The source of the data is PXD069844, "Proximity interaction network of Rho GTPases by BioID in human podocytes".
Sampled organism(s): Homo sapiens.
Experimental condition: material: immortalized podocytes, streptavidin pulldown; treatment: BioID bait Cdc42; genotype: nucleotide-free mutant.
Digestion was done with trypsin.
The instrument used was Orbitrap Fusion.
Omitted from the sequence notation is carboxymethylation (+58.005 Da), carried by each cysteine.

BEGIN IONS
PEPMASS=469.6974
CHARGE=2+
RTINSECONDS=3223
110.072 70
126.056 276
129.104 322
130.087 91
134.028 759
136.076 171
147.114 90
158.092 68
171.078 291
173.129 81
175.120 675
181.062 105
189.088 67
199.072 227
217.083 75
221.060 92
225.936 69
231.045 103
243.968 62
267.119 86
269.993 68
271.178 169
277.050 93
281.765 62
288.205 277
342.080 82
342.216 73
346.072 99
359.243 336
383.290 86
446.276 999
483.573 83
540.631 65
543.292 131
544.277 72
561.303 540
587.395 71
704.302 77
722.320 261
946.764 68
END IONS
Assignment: ESCDSALR
Reliability: 99%
Chemical formula: C35H59N11O17S
Theoretical neutral mass: 937.3811 Da
Matched intensity: 55%
Bond coverage: 6 of 7
Taxon: Homo sapiens
Precursor neutral mass: 937.380 Da
Ions assigned: 158.092 = y1-NH3, 175.120 = y1, 189.088 = a2, 199.072 = b2-H2O, 217.083 = b2, 271.178 = y2-NH3, 277.050 = int. CD, 288.205 = y2, 342.216 = y3-NH3, 359.243 = y3, 446.276 = y4, 543.292 = y5-H2O, 544.277 = y5-NH3, 561.303 = y5, 704.302 = y6-H2O, 722.320 = y6